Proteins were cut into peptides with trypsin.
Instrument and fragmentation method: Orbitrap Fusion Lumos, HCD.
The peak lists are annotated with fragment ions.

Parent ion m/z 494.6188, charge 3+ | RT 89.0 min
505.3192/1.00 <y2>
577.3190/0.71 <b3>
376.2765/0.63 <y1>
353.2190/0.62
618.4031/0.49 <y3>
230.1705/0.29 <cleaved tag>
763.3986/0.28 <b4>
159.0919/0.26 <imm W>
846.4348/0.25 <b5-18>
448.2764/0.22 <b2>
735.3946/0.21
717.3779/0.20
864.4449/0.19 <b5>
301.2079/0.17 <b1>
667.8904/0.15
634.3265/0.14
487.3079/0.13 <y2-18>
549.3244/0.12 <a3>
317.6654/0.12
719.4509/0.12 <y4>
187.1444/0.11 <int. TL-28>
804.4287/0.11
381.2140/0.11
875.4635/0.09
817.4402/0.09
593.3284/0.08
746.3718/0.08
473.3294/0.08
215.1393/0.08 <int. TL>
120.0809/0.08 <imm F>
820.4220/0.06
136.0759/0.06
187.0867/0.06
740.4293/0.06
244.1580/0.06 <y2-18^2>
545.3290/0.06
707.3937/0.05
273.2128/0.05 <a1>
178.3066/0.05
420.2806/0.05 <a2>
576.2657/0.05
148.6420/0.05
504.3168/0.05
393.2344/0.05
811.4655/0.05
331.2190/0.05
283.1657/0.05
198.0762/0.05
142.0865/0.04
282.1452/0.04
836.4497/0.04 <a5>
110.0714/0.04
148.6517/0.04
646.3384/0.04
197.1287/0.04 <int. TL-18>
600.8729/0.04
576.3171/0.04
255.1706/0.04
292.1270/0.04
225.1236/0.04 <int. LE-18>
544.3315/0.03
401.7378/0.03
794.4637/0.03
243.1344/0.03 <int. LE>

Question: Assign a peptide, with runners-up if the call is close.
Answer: (tmt)-AFEWTLEK(tmt)
Estimated confidence: confident, 99%

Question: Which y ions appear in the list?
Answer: y1, y2, y3 and y4.

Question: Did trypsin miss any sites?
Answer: The peptide contains none.

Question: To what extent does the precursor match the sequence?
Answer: theoretical_mz=494.6183; error=+0.9 ppm.

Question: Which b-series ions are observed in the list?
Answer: b1, b2, b3, b4 and b5.